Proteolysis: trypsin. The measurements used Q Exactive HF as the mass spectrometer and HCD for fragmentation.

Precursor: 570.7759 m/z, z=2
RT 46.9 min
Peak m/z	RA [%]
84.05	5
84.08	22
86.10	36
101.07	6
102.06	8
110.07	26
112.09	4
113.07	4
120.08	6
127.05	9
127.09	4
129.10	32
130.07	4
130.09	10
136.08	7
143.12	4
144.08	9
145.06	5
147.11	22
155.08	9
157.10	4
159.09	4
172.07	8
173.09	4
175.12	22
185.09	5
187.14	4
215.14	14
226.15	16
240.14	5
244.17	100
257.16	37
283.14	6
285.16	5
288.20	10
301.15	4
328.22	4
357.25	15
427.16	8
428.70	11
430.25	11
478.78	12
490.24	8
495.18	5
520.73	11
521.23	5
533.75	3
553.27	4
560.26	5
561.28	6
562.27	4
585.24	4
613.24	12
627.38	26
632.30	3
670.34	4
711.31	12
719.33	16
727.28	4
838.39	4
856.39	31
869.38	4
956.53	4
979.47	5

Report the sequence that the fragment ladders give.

With m/z 570.7759 and charge 2+, the precursor has a neutral mass of 1139.537 Da.

y ions in order from the C-terminus, measured from water plus a proton (19.018):
y1 147.11: +128.09 = K
y2 244.17: +97.06 = P
y3 430.25: +186.08 = W
y5 632.30: +202.05 = possibly D + S
y6 719.33: +87.03 = S
y7 856.39: +137.06 = H
End of the y ladder to MH+: 284.15 = possibly Q + R

b fragments, read from the N-terminus, starting with one proton (1.007):
b? 172.07: +171.06 = possibly G + N
b? 285.16: +113.09 = L/I
b? 711.31: +426.15 = an unassigned stretch
MH+ - H2O - last b ion: 411.22 = an unassigned stretch

Combined: [171.06]LHS[202.05]WPK. These steps give only the mass of each gap. L is written for L/I.

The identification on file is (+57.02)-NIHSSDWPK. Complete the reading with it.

171.06 = (+57.02)-N (calculated 171.064)
202.05 = SD (calculated 202.059)
The whole peptide comes to 1139.536 Da, against 1139.537 measured.

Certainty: probable, 90%
Assigned peaks: 84.08 imm. K-NH3, 86.10 imm. L/I, 110.07 imm. H, 129.10 y(1)-H2O, 130.09 y(1)-NH3, 144.08 a(1), 147.11 y(1), 159.09 imm. W, 172.07 b(1), 226.15 y(2)-H2O, 244.17 y(2), 257.16 a(2), 285.16 b(2), 427.16 int. HSSD, 428.70 y(7)++, 430.25 y(3), 632.30 y(5), 711.31 b(6), 719.33 y(6), 838.39 y(7)-H2O, 856.39 y(7)